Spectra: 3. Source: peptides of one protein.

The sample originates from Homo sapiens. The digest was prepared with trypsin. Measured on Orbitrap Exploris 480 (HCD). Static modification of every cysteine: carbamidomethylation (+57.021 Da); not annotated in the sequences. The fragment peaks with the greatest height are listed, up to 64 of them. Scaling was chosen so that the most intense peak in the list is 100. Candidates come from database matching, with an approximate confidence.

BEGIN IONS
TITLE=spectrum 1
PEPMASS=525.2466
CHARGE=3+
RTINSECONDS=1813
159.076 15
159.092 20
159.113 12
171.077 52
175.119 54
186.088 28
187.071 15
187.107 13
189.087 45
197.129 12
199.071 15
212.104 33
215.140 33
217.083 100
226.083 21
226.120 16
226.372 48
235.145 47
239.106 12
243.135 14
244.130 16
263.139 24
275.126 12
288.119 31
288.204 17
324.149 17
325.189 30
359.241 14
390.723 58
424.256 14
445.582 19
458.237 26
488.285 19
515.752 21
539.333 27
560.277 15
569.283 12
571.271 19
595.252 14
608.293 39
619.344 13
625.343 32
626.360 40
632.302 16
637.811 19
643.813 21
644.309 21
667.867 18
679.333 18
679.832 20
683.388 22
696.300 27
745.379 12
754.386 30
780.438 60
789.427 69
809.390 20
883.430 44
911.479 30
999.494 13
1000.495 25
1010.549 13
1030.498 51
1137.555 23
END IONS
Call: TDAAGQFEEHELAR
ID confidence: very high, 99%
Competing matches: -
Annotated peaks: 175.119: y1, 359.241: y3, 488.285: y4, 625.343: y5, 754.386: y6, 883.430: y7, 1030.498: y8, 515.752: y8++, 608.293: y10++, 643.813: y11++, 679.333: y12++, 217.083: b2, 288.119: b3, 571.271: y9-NH3++, 199.071: b2-H2O, 189.087: a2, 644.309: y11++ 13C, 679.832: y12++ 13C

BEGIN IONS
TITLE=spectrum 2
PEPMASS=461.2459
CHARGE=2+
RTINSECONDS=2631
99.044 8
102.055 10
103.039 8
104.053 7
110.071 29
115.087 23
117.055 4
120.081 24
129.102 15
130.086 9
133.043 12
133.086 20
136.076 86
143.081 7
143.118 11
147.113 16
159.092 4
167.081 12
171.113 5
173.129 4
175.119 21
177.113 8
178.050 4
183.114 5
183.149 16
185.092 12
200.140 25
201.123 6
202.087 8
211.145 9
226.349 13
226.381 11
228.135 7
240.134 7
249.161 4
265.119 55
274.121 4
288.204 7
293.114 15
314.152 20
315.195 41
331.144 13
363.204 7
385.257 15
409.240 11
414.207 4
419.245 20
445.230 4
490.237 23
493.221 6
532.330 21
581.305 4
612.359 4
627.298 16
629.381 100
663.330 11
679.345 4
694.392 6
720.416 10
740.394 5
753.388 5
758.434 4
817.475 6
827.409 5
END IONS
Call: YEPLMLR
ID confidence: very high, 99%
Competing matches: -
Annotated peaks: 175.119: y1, 288.204: y2, 419.245: y3, 532.330: y4, 629.381: y5, 315.195: y5++, 293.114: b2, 612.359: y5-NH3, 265.119: a2, 183.149: internal-PL-CO, 211.145: internal-PL, 102.055: immonium E, 104.053: immonium M, 136.076: immonium Y

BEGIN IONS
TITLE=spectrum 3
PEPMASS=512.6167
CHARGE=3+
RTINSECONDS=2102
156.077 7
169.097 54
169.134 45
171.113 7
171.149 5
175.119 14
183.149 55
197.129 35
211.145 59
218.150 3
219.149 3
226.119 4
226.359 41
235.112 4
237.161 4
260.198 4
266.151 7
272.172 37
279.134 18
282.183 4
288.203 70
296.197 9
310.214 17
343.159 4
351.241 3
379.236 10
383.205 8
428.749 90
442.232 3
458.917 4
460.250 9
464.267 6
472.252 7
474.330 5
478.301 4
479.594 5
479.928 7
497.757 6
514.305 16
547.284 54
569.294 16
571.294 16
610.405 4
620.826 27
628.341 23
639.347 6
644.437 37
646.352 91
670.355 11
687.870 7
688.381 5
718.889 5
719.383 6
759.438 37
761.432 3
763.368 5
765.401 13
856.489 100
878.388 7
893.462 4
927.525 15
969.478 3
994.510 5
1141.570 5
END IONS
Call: VPVVFTQHGVAEPR
ID confidence: very high, 99%
Competing matches: -
Annotated peaks: 175.119: y1, 272.172: y2, 472.252: y4, 628.341: y6, 765.401: y7, 383.205: y7++, 893.462: y8, 994.510: y9, 497.757: y9++, 1141.570: y10, 571.294: y10++, 620.826: y11++, 670.355: y12++, 718.889: y13++, 479.594: y13+++, 197.129: b2, 296.197: b3, 169.134: a2, 479.928: y13+++ 13C

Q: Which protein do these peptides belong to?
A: Intermembrane lipid transfer protein VPS13D (VPS13D, Q5THJ4).